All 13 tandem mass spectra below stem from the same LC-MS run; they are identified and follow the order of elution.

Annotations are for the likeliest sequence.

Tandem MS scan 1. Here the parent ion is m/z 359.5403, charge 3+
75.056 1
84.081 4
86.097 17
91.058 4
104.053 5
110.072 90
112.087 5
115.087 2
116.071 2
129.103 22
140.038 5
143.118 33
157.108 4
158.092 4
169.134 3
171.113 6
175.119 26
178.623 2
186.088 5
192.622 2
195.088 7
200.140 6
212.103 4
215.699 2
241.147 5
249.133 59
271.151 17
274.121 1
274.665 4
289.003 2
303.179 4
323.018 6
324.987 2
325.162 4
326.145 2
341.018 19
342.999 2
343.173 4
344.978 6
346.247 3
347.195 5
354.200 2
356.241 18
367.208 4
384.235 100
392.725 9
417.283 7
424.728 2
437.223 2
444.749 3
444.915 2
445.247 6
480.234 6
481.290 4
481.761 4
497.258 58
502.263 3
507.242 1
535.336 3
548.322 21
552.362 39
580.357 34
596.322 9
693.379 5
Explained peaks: 175.119 [y1+ +R]; 303.179 [y2+ +Q]; 497.258 [y4+ +HG]; 249.133 [y4++]; 596.322 [y5+ +V]; 693.379 [y6+ +P]; 347.195 [y6++]; 271.151 [b2+ +RN]; 384.235 [b3+ +L]; 192.622 [b3++]; 481.290 [b4+ +P]; 241.147 [b4++]; 580.357 [b5+ +V]; 157.108 [y1-H2O+]; 158.092 [y1-NH3+]; 343.173 [y3-NH3+]; 480.234 [y4-NH3+]; 367.208 [b3-NH3+]; 356.241 [a3+]; 552.362 [a5+]; 186.088 [int. GQ]; 195.088 [int. HG]; 86.097 [L/I immonium]; 110.072 [H immonium]; 112.087 [R-NH3 immonium]
Rank 1: RNLPVHGQR
Confidence: very strong, 99%
Observed mass: 1075.599 Da

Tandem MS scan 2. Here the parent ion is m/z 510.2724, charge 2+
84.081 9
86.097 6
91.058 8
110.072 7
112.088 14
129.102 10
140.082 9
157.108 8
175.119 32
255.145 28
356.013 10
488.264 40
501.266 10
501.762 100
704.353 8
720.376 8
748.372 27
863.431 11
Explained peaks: 175.119 [y1+ +R]; 863.431 [y8+]; 748.372 [b7+]; 157.108 [y1-H2O+]; 255.145 [y2-NH3+]; 720.376 [a7+]; 501.266 [p-H2O++]; 501.762 [p-NH3++]; 112.088 [R-NH3 immonium]
Rank 1: RYGQAATPR
Confidence: strong, 90%
Observed mass: 1018.530 Da

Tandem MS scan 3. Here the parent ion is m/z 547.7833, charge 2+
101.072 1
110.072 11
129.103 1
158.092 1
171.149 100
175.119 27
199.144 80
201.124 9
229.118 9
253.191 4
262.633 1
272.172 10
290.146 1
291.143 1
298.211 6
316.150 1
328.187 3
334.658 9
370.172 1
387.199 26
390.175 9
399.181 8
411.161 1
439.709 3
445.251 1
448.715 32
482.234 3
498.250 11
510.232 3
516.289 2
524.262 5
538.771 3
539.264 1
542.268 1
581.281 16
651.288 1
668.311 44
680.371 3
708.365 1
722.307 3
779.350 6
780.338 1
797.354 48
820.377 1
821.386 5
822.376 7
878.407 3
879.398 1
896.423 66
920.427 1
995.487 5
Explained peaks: 175.119 [y1+ +R]; 290.146 [y2+ +D]; 387.199 [y3+ +P]; 524.262 [y4+ +H]; 581.281 [y5+ +G]; 291.143 [y5++]; 668.311 [y6+ +S]; 334.658 [y6++]; 797.354 [y7+ +E]; 399.181 [y7++]; 896.423 [y8+ +V]; 448.715 [y8++]; 995.487 [y9+ +V]; 498.250 [y9++]; 199.144 [b2+ +VV]; 298.211 [b3+ +V]; 708.365 [b7+]; 158.092 [y1-NH3+]; 370.172 [y3-NH3+]; 651.288 [y6-NH3+]; 779.350 [y7-H2O+]; 390.175 [y7-H2O++]; 878.407 [y8-H2O+]; 879.398 [y8-NH3+]; 439.709 [y8-H2O++]; 171.149 [a2+]; 680.371 [a7+]; 539.264 [p-NH3++]; 201.124 [int. VE-CO]; 229.118 [int. VE]; 316.150 [int. VES]; 328.187 [int. VVE]; 411.161 [int. ESGH]; 110.072 [H immonium]
Rank 1: VVVESGHPDR
Confidence: very strong, 99%
Observed mass: 1093.552 Da

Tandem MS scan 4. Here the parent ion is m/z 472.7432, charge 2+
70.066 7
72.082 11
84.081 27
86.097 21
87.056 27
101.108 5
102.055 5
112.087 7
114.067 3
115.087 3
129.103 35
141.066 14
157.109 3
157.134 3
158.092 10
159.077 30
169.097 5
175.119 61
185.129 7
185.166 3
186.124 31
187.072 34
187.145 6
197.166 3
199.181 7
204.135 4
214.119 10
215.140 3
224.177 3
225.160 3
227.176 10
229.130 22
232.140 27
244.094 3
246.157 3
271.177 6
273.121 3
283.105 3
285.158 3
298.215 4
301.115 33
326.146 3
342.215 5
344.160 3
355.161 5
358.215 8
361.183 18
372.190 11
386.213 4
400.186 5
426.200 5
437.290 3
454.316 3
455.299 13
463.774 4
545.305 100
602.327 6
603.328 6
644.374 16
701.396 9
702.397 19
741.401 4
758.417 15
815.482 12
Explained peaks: 175.119 [y1+ +R]; 232.140 [y2+ +G]; 361.183 [y3+ +E]; 545.305 [y5+ +AI]; 644.374 [y6+ +V]; 758.417 [y7+ +N]; 187.072 [b2+ +GE]; 301.115 [b3+ +N]; 400.186 [b4+ +V]; 157.109 [y1-H2O+]; 158.092 [y1-NH3+]; 344.160 [y3-NH3+]; 283.105 [b3-H2O+]; 159.077 [a2+]; 273.121 [a3+]; 372.190 [a4+]; 157.134 [int. AI-CO]; 185.129 [int. AI]; 186.124 [int. NV-CO]; 214.119 [int. NV]; 244.094 [int. EN]; 285.158 [int. NVA]; 72.082 [V immonium]; 86.097 [L/I immonium]; 87.056 [N immonium]; 102.055 [E immonium]; 112.087 [R-NH3 immonium]
Rank 1: GENVAIEGR
Confidence: very strong, 99%
Observed mass: 943.472 Da

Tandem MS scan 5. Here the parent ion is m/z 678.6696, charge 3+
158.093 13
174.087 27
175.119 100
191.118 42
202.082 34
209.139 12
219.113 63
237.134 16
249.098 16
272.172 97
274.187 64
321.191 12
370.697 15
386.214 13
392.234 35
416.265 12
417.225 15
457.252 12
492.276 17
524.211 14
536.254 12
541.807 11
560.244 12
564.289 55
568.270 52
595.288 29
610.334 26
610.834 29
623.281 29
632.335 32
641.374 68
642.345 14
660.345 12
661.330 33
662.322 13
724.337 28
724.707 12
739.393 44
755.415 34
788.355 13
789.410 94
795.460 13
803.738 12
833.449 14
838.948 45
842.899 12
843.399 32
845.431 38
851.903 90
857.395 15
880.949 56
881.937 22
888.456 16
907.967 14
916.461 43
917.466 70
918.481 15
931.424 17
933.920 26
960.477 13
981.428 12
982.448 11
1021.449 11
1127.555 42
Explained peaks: 175.119 [y1+ +R]; 416.265 [y4+ +GLA]; 795.460 [y8+]; 724.337 [y15++]; 851.903 [y18++ +PSA]; 568.270 [y18+++]; 219.113 [b2+ +FA]; 158.093 [y1-NH3+]; 842.899 [y18-H2O++]; 843.399 [y18-NH3++]; 191.118 [a2+]
Rank 1: FALPSANGHGDGDGHGKGLAR
Confidence: strong, 90%
Runners-up: NSAAYWRGDEKNPQLQR at M+1 (very weak, 5%)
Observed mass: 2032.987 Da

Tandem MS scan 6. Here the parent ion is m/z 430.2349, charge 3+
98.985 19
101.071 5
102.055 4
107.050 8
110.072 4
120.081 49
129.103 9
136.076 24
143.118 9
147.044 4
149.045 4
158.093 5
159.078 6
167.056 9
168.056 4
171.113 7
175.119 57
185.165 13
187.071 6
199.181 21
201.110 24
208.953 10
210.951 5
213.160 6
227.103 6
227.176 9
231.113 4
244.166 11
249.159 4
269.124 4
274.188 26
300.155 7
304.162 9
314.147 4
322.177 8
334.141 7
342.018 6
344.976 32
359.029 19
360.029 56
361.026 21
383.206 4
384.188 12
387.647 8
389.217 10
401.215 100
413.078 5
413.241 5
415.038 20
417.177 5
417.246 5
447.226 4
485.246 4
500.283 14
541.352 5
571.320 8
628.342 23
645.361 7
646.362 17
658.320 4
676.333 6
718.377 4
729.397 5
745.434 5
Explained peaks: 175.119 [y1+ +R]; 304.162 [y2+ +E]; 401.215 [y3+ +P]; 201.110 [y3++]; 500.283 [y4+ +V]; 571.320 [y5+ +A]; 628.342 [y6+ +G]; 227.176 [b2+ +II]; 413.241 [b4+ +GE]; 718.377 [b7+ +FTG]; 158.093 [y1-NH3+]; 383.206 [y3-H2O+]; 384.188 [y3-NH3+]; 199.181 [a2+]; 143.118 [int. IG-CO]; 159.078 [int. TG]; 171.113 [int. IG]; 187.071 [int. GE]; 227.103 [int. PE]; 300.155 [int. IGE]; 334.141 [int. GEF]; 447.226 [int. IGEF]; 102.055 [E immonium]; 120.081 [F immonium]
Rank 1: IIGEFTGAVPER
Confidence: very strong, 99%
Observed mass: 1287.683 Da

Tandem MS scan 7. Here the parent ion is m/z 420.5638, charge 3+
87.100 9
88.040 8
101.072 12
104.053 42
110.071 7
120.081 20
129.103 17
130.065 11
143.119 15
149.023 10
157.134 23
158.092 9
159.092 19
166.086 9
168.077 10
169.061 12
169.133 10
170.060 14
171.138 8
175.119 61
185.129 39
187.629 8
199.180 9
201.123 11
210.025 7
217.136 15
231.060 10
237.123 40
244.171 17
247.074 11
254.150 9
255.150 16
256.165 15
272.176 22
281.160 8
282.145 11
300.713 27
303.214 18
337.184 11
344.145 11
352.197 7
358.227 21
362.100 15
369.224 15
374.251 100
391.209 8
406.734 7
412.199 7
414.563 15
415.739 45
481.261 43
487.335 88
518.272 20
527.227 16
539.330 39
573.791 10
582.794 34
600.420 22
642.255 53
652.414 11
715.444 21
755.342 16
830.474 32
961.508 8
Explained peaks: 175.119 [y1+ +R]; 303.214 [y2+ +K]; 374.251 [y3+ +A]; 187.629 [y3++]; 487.335 [y4+ +L]; 244.171 [y4++]; 600.420 [y5+ +L]; 300.713 [y5++]; 715.444 [y6+ +D]; 358.227 [y6++]; 830.474 [y7+ +D]; 415.739 [y7++]; 961.508 [y8+ +M]; 481.261 [y8++]; 406.734 [y7-H2O++]; 168.077 [b2-H2O+]; 169.061 [b2-NH3+]; 281.160 [b3-H2O+]; 282.145 [b3-NH3+]; 412.199 [b4-H2O+]; 527.227 [b5-H2O+]; 642.255 [b6-H2O+]; 755.342 [b7-H2O+]; 101.072 [a1+]; 158.092 [a2+]; 414.563 [p-H2O+++]; 157.134 [int. LA-CO]; 185.129 [int. LA]; 231.060 [int. DD]; 247.074 [int. MD]; 344.145 [int. DDL]; 362.100 [int. MDD]; 88.040 [D immonium]; 104.053 [M immonium]
Rank 1: QGLMDDLLAKR
Confidence: very strong, 99%
Observed mass: 1258.670 Da

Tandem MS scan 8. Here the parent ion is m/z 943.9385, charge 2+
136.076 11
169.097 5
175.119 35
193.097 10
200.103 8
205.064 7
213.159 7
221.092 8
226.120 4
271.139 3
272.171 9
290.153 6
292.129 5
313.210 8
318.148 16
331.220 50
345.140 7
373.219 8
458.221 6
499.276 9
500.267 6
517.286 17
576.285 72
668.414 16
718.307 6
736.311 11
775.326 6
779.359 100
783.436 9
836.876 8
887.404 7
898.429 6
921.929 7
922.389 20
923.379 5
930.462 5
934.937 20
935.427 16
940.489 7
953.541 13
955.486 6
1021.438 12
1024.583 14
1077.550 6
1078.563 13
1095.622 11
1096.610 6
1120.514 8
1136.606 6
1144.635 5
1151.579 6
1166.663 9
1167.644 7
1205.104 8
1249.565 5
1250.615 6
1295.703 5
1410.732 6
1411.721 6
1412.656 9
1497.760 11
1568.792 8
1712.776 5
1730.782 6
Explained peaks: 175.119 [y1+ +R]; 331.220 [y2+ +R]; 517.286 [y4+ +AD]; 1151.579 [y9+]; 576.285 [y9++]; 779.359 [y13++]; 836.876 [y14++ +D]; 887.404 [y15++ +T]; 458.221 [b5+]; 736.311 [b7+ +YD]; 1712.776 [b15+]; 313.210 [y2-H2O+]; 499.276 [y4-H2O+]; 500.267 [y4-NH3+]; 775.326 [y6-NH3+]; 922.389 [y7-NH3+]; 1021.438 [y8-NH3+]; 1249.565 [y10-NH3+]; 718.307 [b7-H2O+]; 930.462 [b9-H2O+]; 934.937 [p-H2O++]; 935.427 [p-NH3++]; 213.159 [int. LV]; 292.129 [int. GAY]; 345.140 [int. TDGA]; 136.076 [Y immonium]
Rank 1: LTDGAYDLVFC(cam)DADRR
Confidence: very strong, 99%
Observed mass: 1885.862 Da

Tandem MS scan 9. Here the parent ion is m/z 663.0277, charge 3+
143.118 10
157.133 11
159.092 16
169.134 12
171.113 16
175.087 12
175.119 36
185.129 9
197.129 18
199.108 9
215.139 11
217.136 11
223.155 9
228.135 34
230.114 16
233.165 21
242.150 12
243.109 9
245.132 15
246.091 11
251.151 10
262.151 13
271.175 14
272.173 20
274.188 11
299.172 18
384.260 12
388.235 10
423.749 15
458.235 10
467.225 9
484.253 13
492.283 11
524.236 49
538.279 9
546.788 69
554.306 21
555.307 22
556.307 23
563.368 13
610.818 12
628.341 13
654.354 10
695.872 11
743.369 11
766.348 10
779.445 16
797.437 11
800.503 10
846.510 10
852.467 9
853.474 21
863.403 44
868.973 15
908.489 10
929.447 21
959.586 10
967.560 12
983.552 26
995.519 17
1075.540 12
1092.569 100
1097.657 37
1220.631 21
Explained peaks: 175.119 [y1+ +R]; 563.368 [y4+ +FIK]; 779.445 [y6+ +TD]; 908.489 [y7+ +E]; 995.519 [y8+ +S]; 1092.569 [y9+ +P]; 546.788 [y9++]; 1220.631 [y11+ +GA]; 610.818 [y11++]; 695.872 [y13++ +GL]; 484.253 [b5+]; 654.354 [b7+ +LG]; 1075.540 [y9-NH3+]; 538.279 [y9-NH3++]; 467.225 [b5-NH3+]; 228.135 [int. GLG]; 242.150 [int. LGA]; 299.172 [int. GLGA]
Rank 1: GAQNLLGLGAPSETDFIKR
Confidence: very strong, 99%
Observed mass: 1986.061 Da

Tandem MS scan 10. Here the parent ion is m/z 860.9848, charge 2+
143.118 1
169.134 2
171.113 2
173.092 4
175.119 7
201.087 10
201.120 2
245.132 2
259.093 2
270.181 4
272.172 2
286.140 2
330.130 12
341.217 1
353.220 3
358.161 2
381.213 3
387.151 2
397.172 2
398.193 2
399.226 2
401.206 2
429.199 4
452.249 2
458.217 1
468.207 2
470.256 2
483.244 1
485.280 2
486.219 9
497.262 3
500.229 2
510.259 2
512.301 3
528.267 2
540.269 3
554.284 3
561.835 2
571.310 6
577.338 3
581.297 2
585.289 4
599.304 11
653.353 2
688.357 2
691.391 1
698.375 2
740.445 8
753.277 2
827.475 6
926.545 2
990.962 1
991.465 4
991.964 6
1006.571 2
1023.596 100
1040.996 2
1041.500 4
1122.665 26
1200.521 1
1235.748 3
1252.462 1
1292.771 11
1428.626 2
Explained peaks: 175.119 [y1+ +R]; 740.445 [y8+]; 827.475 [y9+ +S]; 926.545 [y10+ +V]; 1023.596 [y11+ +P]; 512.301 [y11++]; 1122.665 [y12+ +V]; 561.835 [y12++]; 1235.748 [y13+ +I]; 1292.771 [y14+ +G]; 201.087 [b2+ +AE]; 330.130 [b3+ +E]; 429.199 [b4+ +V]; 486.219 [b5+ +G]; 599.304 [b6+ +I]; 698.375 [b7+ +V]; 1006.571 [y11-NH3+]; 468.207 [b5-H2O+]; 581.297 [b6-H2O+]; 173.092 [a2+]; 401.206 [a4+]; 571.310 [a6+]; 143.118 [int. GI-CO]; 171.113 [int. GI]; 259.093 [int. EE]; 270.181 [int. VGI]; 286.140 [int. EVG]; 341.217 [int. GAVL]; 358.161 [int. EEV]; 381.213 [int. PVSP]; 399.226 [int. EVGI]
Rank 1: AEEVGIVPVSPGAGAVLR
Confidence: very strong, 99%
Observed mass: 1719.955 Da

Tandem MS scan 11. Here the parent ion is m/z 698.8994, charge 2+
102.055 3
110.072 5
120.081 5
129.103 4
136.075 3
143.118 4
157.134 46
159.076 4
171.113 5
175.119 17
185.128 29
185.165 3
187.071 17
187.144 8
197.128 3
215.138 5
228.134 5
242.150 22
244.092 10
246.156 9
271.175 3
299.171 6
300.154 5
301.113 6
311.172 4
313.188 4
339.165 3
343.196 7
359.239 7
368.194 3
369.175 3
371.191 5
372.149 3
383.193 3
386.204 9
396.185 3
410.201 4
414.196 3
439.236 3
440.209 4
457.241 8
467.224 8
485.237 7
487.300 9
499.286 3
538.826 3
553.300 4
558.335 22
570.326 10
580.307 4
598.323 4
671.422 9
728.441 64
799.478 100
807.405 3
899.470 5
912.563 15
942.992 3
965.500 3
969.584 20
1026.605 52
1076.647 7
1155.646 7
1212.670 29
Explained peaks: 175.119 [y1+ +R]; 246.156 [y2+ +A]; 359.239 [y3+ +I]; 487.300 [y4+ +Q]; 558.335 [y5+ +A]; 671.422 [y6+ +L]; 728.441 [y7+ +G]; 799.478 [y8+ +A]; 912.563 [y9+ +I]; 969.584 [y10+ +G]; 1026.605 [y11+ +G]; 1155.646 [y12+ +E]; 1212.670 [y13+ +G]; 185.128 [b2+ +AL]; 242.150 [b3+ +G]; 371.191 [b4+ +E]; 485.237 [b6+ +GG]; 598.323 [b7+ +I]; 410.201 [b5-H2O+]; 467.224 [b6-H2O+]; 580.307 [b7-H2O+]; 157.134 [a2+]; 343.196 [a4+]; 457.241 [a6+]; 570.326 [a7+]; 143.118 [int. LG-CO]; 159.076 [int. GE-CO]; 171.113 [int. LG]; 187.071 [int. GE]; 228.134 [int. GGI]; 244.092 [int. GEG]; 299.171 [int. GGIA]; 300.154 [int. LGE]; 301.113 [int. GEGG]; 313.188 [int. LAQ]; 102.055 [E immonium]
Rank 1: ALGEGGIAGLAQIAR
Confidence: very strong, 99%
Observed mass: 1395.784 Da

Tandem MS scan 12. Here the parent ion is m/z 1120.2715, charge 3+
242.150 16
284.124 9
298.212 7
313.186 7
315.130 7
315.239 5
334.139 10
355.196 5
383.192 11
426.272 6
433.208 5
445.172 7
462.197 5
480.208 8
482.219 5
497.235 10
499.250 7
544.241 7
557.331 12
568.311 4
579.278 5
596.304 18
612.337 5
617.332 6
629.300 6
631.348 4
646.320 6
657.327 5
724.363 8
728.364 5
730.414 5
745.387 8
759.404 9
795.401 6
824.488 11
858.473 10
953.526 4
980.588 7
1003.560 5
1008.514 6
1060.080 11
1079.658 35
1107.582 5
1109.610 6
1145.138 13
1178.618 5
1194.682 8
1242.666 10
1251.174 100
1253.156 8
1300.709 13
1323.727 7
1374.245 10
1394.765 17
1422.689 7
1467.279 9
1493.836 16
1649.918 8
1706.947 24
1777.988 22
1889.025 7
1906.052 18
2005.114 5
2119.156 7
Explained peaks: 557.331 [y5+]; 824.488 [y8+ +PGL]; 980.588 [y9+ +R]; 1079.658 [y10+ +V]; 1194.682 [y11+ +D]; 1323.727 [y12+ +E]; 1394.765 [y13+ +A]; 1493.836 [y14+ +V]; 1649.918 [y16+ +GV]; 1706.947 [y17+ +G]; 1777.988 [y18+ +A]; 1906.052 [y19+ +Q]; 953.526 [y19++]; 2005.114 [y20+ +V]; 2119.156 [y21+ +N]; 1060.080 [y21++]; 1109.610 [y22++ +V]; 1145.138 [y23++ +A]; 1251.174 [y25++ +PD]; 1300.709 [y26++ +V]; 1374.245 [y27++ +F]; 1467.279 [y29++ +GE]; 298.212 [b3+ +LAL]; 426.272 [b4+ +Q]; 612.337 [b6+ +GE]; 759.404 [b7+ +F]; 858.473 [b8+ +V]; 1889.025 [y19-NH3+]; 1242.666 [y25-NH3++]; 242.150 [int. LQ]; 284.124 [int. PDA]; 313.186 [int. ALQ]; 315.130 [int. QGE]; 334.139 [int. GEF]; 383.192 [int. VPDA]; 433.208 [int. GEFV]; 462.197 [int. QGEF]; 497.235 [int. PDAVN]; 596.304 [int. PDAVNV]
Rank 1: LALQGEFVPDAVNVQAGGVVAEDVRPGLPLAEK
Confidence: very strong, 99%
Observed mass: 3357.793 Da

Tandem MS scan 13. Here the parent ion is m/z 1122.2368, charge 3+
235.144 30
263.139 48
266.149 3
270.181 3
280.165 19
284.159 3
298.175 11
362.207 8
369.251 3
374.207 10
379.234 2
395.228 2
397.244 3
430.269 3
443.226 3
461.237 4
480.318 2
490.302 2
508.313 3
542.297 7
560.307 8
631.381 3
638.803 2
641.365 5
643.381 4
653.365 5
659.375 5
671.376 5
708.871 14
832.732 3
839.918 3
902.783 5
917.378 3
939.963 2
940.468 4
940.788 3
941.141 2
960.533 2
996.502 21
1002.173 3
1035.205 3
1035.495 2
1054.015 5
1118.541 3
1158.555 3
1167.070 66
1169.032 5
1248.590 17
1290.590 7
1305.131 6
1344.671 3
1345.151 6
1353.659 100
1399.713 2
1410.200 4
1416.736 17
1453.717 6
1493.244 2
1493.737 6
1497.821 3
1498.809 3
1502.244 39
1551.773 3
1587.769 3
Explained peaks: 960.533 [y9+]; 1416.736 [y13+]; 708.871 [y13++]; 839.918 [y15++ +FD]; 939.963 [y17++ +AE]; 996.502 [y18++ +L]; 1054.015 [y19++ +D]; 1118.541 [y20++ +E]; 1167.070 [y21++ +P]; 1248.590 [y22++ +Y]; 1305.131 [y23++ +L]; 1353.659 [y24++ +P]; 1410.200 [y25++ +L]; 1453.717 [y26++ +S]; 1502.244 [y27++ +P]; 1551.773 [y28++ +V]; 263.139 [b2+ +YV]; 362.207 [b3+ +V]; 659.375 [b6+ +PSL]; 1399.713 [y13-NH3+]; 1158.555 [y21-NH3++]; 1345.151 [y24-NH3++]; 1493.244 [y27-H2O++]; 1493.737 [y27-NH3++]; 641.365 [b6-H2O+]; 235.144 [a2+]; 631.381 [a6+]; 266.149 [int. VPS-H2O]; 280.165 [int. PSL-H2O]; 284.159 [int. VPS]; 298.175 [int. PSL]; 374.207 [int. PLY]; 395.228 [int. PSLP]; 397.244 [int. VPSL]; 461.237 [int. LAEF]; 508.313 [int. PSLPL]; 671.376 [int. PSLPLY]; 940.468 [y17++ M+1]
Rank 1: YVVPSLPLYPEDLAEFDGNREATVAAMIQR
Confidence: very strong, 99%
Observed mass: 3363.689 Da

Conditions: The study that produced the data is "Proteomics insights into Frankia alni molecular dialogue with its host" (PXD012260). organism=Frankia alni ACN14a. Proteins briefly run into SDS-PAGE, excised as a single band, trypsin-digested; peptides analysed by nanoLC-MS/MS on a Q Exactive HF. Conditions of this sample: strain: ACN14a. Protease used: trypsin.